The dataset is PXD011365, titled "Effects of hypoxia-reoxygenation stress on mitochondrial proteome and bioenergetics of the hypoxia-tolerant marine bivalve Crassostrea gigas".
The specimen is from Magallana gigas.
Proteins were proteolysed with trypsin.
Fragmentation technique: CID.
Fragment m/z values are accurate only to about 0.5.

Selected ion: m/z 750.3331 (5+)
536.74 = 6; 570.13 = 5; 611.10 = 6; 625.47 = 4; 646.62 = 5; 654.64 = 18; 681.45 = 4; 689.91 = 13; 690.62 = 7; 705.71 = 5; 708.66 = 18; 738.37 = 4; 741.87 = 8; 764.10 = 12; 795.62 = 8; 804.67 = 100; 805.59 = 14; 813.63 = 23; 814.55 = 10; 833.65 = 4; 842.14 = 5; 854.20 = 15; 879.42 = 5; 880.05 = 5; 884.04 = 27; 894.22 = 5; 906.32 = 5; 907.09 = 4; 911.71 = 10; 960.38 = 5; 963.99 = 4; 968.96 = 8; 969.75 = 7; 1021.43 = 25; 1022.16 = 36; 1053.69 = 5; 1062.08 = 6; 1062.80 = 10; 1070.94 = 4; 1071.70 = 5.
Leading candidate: SEGDFDHWFGAYNVGEDDVNN[Deamidated]ASPEEAEAYRKK [50%]; SEGDFDHWFGAYNVGEDDVN[Deamidated]NASPEEAEAYRKK [20%]; SEGDFDHWFGAYNVGEDDVNNASPEEAEAYRKK with an M+1 precursor [15%]; something unlisted [15%]
Ion assignments (top candidate):
- 654.64: y11++
- 689.91: y12++
- 708.66: y19+++
- 764.10: b13++
- 804.67: y14++
- 813.63: b14++
- 854.20: y15++
- 911.71: y16++
- 963.99: b17++
- 968.96: y17++
- 1021.43: b18++
- 1070.94: b19++